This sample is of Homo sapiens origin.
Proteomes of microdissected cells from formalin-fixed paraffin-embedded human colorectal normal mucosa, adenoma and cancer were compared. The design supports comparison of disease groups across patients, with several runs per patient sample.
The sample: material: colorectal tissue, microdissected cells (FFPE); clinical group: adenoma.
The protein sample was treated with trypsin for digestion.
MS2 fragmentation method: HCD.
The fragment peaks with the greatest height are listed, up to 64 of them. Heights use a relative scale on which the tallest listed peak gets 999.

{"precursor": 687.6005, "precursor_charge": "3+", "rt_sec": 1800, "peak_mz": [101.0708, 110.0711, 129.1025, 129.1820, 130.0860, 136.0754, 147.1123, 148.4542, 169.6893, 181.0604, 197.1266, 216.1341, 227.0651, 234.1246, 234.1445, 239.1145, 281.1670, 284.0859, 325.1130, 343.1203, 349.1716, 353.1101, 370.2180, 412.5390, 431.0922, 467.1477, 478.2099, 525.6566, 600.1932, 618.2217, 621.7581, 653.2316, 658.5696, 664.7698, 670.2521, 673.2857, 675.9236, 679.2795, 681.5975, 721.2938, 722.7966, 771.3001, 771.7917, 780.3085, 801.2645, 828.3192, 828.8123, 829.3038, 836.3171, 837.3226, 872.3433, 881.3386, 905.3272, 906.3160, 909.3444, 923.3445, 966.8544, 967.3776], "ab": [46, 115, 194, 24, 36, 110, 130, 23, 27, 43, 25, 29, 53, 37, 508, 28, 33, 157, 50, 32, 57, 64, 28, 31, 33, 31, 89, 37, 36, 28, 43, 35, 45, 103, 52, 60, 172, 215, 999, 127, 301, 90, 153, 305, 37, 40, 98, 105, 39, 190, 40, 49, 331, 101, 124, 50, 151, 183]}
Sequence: QN(deam)GSNDSDRYSDNEEDSK (98%)
Modifications: deamidation on N2; Elemental formula: C78H117N25O41; Error: -2.0 ppm; Share of listed intensity explained: 77%; Bond coverage: 14 of 17; Protein match: Lamina-associated polypeptide 2, isoforms beta/gamma (TMPO, P42167); Protein positions: 174-191; Organism: Homo sapiens; Residues whose order the peaks leave open: G3-S4, R9-Y10, N13-E14
Peak assignments: a1 (101.0708) | y1-H2O (129.1025) | y1-NH3 (130.0860) | imm Y (136.0754) | y1 (147.1123) | y2-H2O (216.1341) | b2-NH3 (227.0651) | y2 (234.1445) | b3-NH3 (284.0859) | y3 (349.1716) | y4 (478.2099) | b6-NH3 (600.1932) | y10 2+ (621.7581) | y11 2+ (679.2795) | parent-H2O 3+ (681.5975) | y6 (721.2938) | y12 2+ (722.7966) | y13-H2O 2+ (771.3001) | y13-NH3 2+ (771.7917) | y13 2+ (780.3085) | b8-H2O (801.2645) | y14-H2O 2+ (828.3192) | y14-NH3 2+ (828.8123) | y7 (836.3171) | y14 2+ (837.3226) | y15-NH3 2+ (872.3433) | b16-H2O 2+ (905.3272) | y8-NH3 (906.3160) | y16 2+ (909.3444) | y8 (923.3445) | y17 2+ (966.8544)